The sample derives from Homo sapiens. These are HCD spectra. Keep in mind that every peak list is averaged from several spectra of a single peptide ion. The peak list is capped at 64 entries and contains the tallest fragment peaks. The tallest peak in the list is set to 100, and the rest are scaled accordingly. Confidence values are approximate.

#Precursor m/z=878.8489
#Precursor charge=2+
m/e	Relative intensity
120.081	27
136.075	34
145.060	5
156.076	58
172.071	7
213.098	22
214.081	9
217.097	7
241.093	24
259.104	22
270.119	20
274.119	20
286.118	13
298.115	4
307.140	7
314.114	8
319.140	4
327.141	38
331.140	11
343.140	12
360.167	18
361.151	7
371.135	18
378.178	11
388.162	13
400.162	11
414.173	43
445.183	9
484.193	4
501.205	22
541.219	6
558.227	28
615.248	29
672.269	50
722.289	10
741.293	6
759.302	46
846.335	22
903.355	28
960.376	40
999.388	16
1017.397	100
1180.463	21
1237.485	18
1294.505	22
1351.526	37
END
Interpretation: GGGSFGGGYGGGSSGGGSSGGGH
P(correct): 99%
Modifications: none
Calculated mass: 1755.6833 Da
Intensity explained: 83%
Bonds covered: 20 of 22
From protein: Keratin, type I cytoskeletal 10 (KRT10, P13645)
Residues: 465-487
Residues the ladder does not order: none
Peak labels: 120.08: F immonium | 136.08: Y immonium | 145.06: GS internal | 156.08: y1 | 172.07: b3 | 213.10: y2 | 241.09: b4-H2O | 259.10: b4 | 270.12: y3 | 319.14: FGGG internal | 327.14: y4 | 388.16: b5-H2O | 414.17: y5 | 445.18: b6-H2O | 501.21: y6 | 558.23: y7 | 615.25: y8 | 672.27: y9 | 722.29: b9-H2O | 741.29: y10-H2O | 759.30: y10 | 846.34: y11 | 903.36: y12 | 960.38: y13 | 999.39: y14-H2O | 1017.40: y14 | 1180.46: y15 | 1237.49: y16 | 1294.51: y17 | 1351.53: y18